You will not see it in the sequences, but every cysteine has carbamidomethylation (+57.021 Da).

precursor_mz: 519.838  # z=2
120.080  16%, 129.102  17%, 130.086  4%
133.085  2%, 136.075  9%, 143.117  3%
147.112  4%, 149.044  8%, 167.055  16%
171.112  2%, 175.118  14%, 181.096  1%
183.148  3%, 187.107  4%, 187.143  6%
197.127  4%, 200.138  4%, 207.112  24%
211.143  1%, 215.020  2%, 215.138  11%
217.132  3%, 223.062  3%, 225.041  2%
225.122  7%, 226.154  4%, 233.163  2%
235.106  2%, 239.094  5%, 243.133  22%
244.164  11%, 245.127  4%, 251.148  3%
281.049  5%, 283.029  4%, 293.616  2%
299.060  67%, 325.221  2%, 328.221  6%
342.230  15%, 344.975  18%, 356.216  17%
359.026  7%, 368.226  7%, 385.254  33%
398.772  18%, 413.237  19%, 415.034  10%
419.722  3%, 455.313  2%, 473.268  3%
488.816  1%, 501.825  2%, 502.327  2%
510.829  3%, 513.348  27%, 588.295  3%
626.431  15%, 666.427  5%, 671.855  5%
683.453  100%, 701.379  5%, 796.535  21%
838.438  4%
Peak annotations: 175.118: y1; 385.254: y3; 513.348: y4; 626.431: y5; 683.453: y6; 342.230: y6^2+; 796.535: y7; 398.772: y7^2+; 455.313: y8^2+; 243.133: b2; 356.216: b3; 413.237: b4; 368.226: y3-NH3; 666.427: y6-NH3; 225.122: b2-H2O; 215.138: a2; 328.221: a3; 510.829: p-H2O^2+; 143.117: internal-LG-CO; 171.112: internal-LG; 183.148: internal-PL-CO; 211.143: internal-PL; 226.154: internal-KP
Sequences that fit:
1) [+27.9949]-TLLGLKPLR	0.85
2) T[+27.9949]LLGLKPLR	0.05
Backbone bonds with an ion: 7 of 8
Protein: Phosphatidylethanolamine N-methyltransferase (CHO2, P05374)
Neutral mass: 1037.661 Da
Order taken from the database: P7-L8

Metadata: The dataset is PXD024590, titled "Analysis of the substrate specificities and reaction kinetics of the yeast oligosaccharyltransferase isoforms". Organism of origin: Saccharomyces cerevisiae. The study compares the two isoforms of the yeast oligosaccharyltransferase complex, containing either Ost3p or Ost6p, purified from engineered strains that express only one isoform. Mass spectrometry of the purified complexes measured glycosylation site occupancy (after EndoH treatment) and site-specific glycan profiles on the complex glycoproteins Stt3p, Wbp1p and Ost1p. Kinetic assays with synthetic peptides and lipid-linked oligosaccharides were done separately by UPLC. Conditions of this sample: strain: BY4742 derivative; material: purified oligosaccharyltransferase complex; genotype: OST3 complex only (ost6 deletion, OST3 overexpression, OST4-1D4 tag); extract: tryptic peptides, EndoH deglycosylated. The proteins underwent trypsin digestion. The instrument was Q Exactive, and the fragmentation method was HCD.